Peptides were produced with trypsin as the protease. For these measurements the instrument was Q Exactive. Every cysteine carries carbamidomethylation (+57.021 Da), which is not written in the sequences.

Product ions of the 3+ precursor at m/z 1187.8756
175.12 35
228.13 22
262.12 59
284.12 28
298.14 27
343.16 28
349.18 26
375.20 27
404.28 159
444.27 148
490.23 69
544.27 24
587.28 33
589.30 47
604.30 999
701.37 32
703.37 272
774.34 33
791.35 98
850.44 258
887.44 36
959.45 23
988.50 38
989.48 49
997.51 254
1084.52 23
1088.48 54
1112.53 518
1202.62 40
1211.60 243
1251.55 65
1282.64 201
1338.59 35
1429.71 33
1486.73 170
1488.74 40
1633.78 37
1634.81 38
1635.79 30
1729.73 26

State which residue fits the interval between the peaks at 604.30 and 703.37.
The gap amounts to 99.07; the matching residue is valine (V) at residue mass 99.07.

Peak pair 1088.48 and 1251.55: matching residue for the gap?
The spacing comes out at 163.07. That corresponds to tyrosine (Y), residue mass 163.06.

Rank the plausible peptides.
FNLDVDSPAEYSGPEGSYFGFAVDFFVPSASSR (99%)

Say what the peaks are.
y1+ 175.12, internal-NL 228.13, b2+ 262.12, internal-GPE 284.12, internal-PAE 298.14, internal-NLD 343.16, y3+ 349.18, b3+ 375.20, b4+ 490.23, y6-NH3+ 587.28, b5+ 589.30, y6+ 604.30, y7+ 703.37, b7-NH3+ 774.34, b7+ 791.35, y8+ 850.44, b9+ 959.45, y9+ 997.51, b10+ 1088.48, y10+ 1112.53, y11+ 1211.60, b11+ 1251.55, y12+ 1282.64, b12+ 1338.59, y13+ 1429.71, y14+ 1486.73

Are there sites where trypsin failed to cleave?
No site was missed.

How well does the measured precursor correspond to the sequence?
The error is 0.0 ppm, given a calculated m/z of 1187.8756.

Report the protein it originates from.
Integrin alpha-V (ITGAV, P06756), residues 31 to 63.

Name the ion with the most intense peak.
Peak m/z 604.30 -> y6+: the last 6 residues (PSASSR), charge 1+.